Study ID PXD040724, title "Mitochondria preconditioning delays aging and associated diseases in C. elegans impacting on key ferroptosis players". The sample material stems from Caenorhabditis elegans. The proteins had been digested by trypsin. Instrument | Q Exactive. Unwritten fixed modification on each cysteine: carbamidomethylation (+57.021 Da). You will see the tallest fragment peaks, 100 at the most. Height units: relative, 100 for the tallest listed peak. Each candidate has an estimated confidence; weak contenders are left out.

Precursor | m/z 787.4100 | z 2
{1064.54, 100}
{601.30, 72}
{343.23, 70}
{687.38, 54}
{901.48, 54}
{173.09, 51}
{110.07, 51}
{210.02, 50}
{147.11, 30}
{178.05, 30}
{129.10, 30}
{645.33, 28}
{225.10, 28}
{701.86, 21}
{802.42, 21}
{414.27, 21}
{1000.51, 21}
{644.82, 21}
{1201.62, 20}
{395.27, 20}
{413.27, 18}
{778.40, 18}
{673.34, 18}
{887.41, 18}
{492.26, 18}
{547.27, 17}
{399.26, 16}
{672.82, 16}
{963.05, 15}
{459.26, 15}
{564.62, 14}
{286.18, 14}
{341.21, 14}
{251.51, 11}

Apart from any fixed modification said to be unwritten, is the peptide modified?
No, there is none to report.

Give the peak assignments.
y1 (147.11) | y3 (343.23) | y4 (414.27) | y6 (687.38) | y7 (802.42) | y8 (901.48) | y9 (1064.54) | y10 (1201.62) | y10++ (601.30) | y11++ (644.82) | b2 (173.09) | b3 (286.18) | b6 (673.34) | b8 (887.41) | b9 (1000.51) | y1-H2O (129.10) | b5-H2O (492.26) | p-H2O++ (778.40) | SH internal (225.10) | imm. H (110.07) | y11++ iso1 (645.33)

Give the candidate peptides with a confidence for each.
TALSHYVDICAPVK, very high

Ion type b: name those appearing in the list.
b2, b3, b6, b8 and b9.

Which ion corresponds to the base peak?
m/z 1064.54, ion y9, the last 9 residues (YVDICAPVK), charge 1+.

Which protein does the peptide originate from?
NADPH--cytochrome P450 reductase (emb-8, Q09590), residues 361 to 374.